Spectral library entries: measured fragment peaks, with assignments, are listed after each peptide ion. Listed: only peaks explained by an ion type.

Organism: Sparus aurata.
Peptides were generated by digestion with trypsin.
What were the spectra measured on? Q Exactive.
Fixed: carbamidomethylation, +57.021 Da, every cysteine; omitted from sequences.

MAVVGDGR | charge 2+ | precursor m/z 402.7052
m/z:72.082 | height:100 | ann:imm(V)
m/z:104.053 | height:62 | ann:imm(M)
m/z:175.090 | height:53 | ann:a2
m/z:175.119 | height:22 | ann:y1
m/z:203.085 | height:67 | ann:b2
m/z:232.140 | height:70 | ann:y2
m/z:302.153 | height:20 | ann:b3
m/z:503.257 | height:37 | ann:y5
m/z:602.325 | height:26 | ann:y6
m/z:673.363 | height:15 | ann:y7
P(correct): 0.98

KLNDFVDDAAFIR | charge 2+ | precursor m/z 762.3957
m/z:120.080 | height:51 | ann:imm(F)
m/z:175.118 | height:66 | ann:y1
m/z:224.174 | height:21 | ann:b2-H2O
m/z:242.185 | height:27 | ann:b2
m/z:247.143 | height:14 | ann:internal FV
m/z:339.201 | height:18 | ann:b3-NH3
m/z:343.160 | height:15 | ann:internal LND
m/z:356.228 | height:18 | ann:b3
m/z:377.144 | height:17 | ann:internal NDF
m/z:454.227 | height:20 | ann:b4-NH3
m/z:471.255 | height:28 | ann:b4
m/z:577.343 | height:98 | ann:y5
m/z:692.369 | height:60 | ann:y6
m/z:753.883 | height:26 | ann:precursor-NH3++
m/z:807.394 | height:78 | ann:y7
m/z:906.464 | height:77 | ann:y8
m/z:1053.531 | height:91 | ann:y9
m/z:1168.557 | height:50 | ann:y10
m/z:1282.601 | height:100 | ann:y11
m/z:1395.684 | height:52 | ann:y12
P(correct): 0.99

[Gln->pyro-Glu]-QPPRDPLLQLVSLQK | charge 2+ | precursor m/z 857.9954
m/z:129.102 | height:61 | ann:y1-H2O
m/z:130.087 | height:38 | ann:y1-NH3
m/z:147.113 | height:34 | ann:y1
m/z:257.161 | height:40 | ann:y2-H2O
m/z:258.145 | height:53 | ann:y2-NH3
m/z:275.171 | height:40 | ann:y2
m/z:475.289 | height:79 | ann:y4
m/z:577.273 | height:60 | ann:b5
m/z:787.415 | height:36 | ann:b7
m/z:1028.550 | height:100 | ann:b9
m/z:1141.635 | height:78 | ann:b10
m/z:1240.709 | height:61 | ann:b11
P(correct): 0.99

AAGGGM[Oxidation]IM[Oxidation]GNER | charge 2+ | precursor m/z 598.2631
m/z:84.045 | height:25 | ann:imm(E-H2O)
m/z:115.087 | height:67 | ann:a2
m/z:143.082 | height:41 | ann:b2
m/z:175.120 | height:40 | ann:y1
m/z:319.109 | height:26 | ann:internal M[Oxidation]GN
m/z:475.229 | height:100 | ann:y4
m/z:558.265 | height:42 | ann:y5-CH4SO
m/z:562.742 | height:18 | ann:y11++
m/z:566.264 | height:15 | ann:precursor-CH4SO++
m/z:622.263 | height:80 | ann:y5
m/z:671.349 | height:14 | ann:y6-CH4SO
m/z:735.349 | height:46 | ann:y6
m/z:989.448 | height:24 | ann:y10-CH4SO
P(correct): 0.99